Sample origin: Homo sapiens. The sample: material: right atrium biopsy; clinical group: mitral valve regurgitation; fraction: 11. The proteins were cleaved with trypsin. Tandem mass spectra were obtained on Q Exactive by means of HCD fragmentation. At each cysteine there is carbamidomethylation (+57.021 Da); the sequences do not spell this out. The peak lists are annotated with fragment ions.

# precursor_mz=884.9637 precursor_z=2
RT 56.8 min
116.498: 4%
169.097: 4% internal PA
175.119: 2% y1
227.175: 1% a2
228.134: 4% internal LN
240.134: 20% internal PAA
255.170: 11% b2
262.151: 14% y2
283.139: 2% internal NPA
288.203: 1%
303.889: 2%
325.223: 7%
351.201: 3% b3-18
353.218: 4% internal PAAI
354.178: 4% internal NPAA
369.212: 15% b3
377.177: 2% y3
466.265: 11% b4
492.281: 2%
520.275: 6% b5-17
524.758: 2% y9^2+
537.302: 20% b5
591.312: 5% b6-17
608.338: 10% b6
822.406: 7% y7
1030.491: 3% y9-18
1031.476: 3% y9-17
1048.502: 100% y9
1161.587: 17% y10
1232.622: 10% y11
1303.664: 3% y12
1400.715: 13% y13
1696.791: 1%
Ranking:
1) [Formyl]-ILNPAAIPEGQFIDSR (80%)
Precursor neutral mass: 1767.913 Da